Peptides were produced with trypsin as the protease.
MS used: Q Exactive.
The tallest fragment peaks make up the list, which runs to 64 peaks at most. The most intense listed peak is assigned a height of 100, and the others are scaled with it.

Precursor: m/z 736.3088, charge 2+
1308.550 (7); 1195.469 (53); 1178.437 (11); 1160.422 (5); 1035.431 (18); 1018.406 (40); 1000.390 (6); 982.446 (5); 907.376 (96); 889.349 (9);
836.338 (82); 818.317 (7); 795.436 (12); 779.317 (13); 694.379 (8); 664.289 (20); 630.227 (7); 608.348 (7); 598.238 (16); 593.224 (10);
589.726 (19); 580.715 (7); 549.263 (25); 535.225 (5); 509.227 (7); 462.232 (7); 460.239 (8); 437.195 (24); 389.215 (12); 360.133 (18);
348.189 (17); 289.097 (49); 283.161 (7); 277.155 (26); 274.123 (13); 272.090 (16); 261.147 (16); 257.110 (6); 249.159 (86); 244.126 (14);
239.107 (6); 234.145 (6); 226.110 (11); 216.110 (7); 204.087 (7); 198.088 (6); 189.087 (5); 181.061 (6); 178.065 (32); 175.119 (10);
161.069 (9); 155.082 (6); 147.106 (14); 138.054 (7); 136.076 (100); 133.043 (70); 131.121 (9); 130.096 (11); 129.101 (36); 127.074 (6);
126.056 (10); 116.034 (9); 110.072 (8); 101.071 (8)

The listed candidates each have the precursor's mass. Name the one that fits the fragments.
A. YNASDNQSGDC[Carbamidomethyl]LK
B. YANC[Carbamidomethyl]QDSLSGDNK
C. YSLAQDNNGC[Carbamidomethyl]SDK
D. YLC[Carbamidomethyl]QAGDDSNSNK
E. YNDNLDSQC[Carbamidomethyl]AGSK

D (YLC[Carbamidomethyl]QAGDDSNSNK). Count of matched b and y ions: 1 for A, 1 for B, 1 for C, 12 for D and 2 for E.

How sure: secure
Fragment ions: 348.189 (y3+), 462.232 (y4+), 549.263 (y5+), 664.289 (y6+), 779.317 (y7+), 836.338 (y8+), 907.376 (y9+), 1035.431 (y10+), 1195.469 (y11+), 598.238 (y11++), 1308.550 (y12+), 277.155 (b2+), 129.101 (y1-H2O+), 1018.406 (y10-NH3+), 1178.437 (y11-NH3+), 589.726 (y11-NH3++), 249.159 (a2+), 274.123 (int LC[Carbamidomethyl]), 289.097 (int C[Carbamidomethyl]Q), 360.133 (int C[Carbamidomethyl]QA), 101.071 (imm. Q), 133.043 (imm. C(cam)), 136.076 (imm. Y)